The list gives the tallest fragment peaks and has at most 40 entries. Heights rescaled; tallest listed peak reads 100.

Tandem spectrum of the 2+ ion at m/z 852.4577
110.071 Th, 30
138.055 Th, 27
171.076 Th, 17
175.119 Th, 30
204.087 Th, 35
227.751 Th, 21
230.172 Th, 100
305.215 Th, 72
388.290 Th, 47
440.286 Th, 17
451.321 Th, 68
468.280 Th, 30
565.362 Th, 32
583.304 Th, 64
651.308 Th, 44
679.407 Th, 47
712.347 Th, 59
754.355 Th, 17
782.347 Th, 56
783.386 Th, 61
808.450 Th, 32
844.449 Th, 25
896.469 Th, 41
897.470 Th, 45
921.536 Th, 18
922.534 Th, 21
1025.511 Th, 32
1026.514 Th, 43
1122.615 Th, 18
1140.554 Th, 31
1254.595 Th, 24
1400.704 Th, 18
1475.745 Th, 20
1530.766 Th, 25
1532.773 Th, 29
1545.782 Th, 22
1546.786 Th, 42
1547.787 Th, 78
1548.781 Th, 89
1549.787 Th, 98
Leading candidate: (tmtpro)-YDEALENNK(tmtpro)
Assignment confidence: 99%
Modified residues: a TMTpro tag on the N-terminus and a TMTpro tag on K9
Cleavages seen: 8 of 8
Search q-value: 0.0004
Taxon: Homo sapiens
Order not fixed by the main ion series: none
Peak annotations:
305.215 cleaved tag
440.286 a1
451.321 y1
468.280 b1
565.362 y2
583.304 b2
679.407 y3
712.347 b3
783.386 b4
808.450 y4
896.469 b5
897.470 b5 13C
921.536 y5
922.534 y5 13C
1025.511 b6

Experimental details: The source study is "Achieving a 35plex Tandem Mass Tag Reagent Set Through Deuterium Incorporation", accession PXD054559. Species of origin: Homo sapiens. Recorded for this sample: material: cells. Cleaved with trypsin. Precursors were fragmented using HCD.